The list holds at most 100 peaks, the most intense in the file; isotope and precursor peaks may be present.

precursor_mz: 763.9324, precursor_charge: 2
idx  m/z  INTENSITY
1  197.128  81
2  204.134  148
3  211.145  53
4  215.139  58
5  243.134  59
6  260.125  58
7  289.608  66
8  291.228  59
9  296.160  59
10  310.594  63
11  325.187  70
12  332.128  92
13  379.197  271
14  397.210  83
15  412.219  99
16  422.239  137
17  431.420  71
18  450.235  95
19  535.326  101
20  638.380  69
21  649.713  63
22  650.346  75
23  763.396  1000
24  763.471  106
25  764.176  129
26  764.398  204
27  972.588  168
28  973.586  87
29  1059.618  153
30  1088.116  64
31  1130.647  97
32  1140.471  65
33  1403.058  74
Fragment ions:
204.134: y2
422.239: y4
535.326: y5
972.588: y9
1059.618: y10
1130.647: y11
296.160: b3
397.210: b4
379.197: b4-H2O
450.235: b5-H2O
197.128: a2
260.125: int TAS
325.187: int PVQ
412.219: int SPVQ
973.586: y9 isotope
Ranked matches: {"[Gln->pyro-Glu]-QIATASPVQIIFAGK": "99%"}
Mods: cyclisation to pyroglutamate on the N-terminus
Molecular formula: C71H115N17O20
Precursor error: -0.1 ppm
Explained intensity: 42%
Protein: Spermatogenesis-associated protein 20-like TRX domain-containing protein (CT1279, Q8KCX8)
Residues: 618-632
Taxon: Chlorobaculum tepidum
Observed mass: 1525.850 Da
Stretches of unproven order: Q1-A3, P7-I10, F12-A13, G14-K15

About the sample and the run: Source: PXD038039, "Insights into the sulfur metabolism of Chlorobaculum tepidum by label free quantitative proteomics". The sample was sourced from Chlorobaculum tepidum TLS. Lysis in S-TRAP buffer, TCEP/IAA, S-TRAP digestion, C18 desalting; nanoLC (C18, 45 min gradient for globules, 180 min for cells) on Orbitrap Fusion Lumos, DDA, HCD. Sample details: material: extracellular sulfur globules; time: 20 hours post incubation. enzyme=trypsin. Note that fragmentation was by HCD.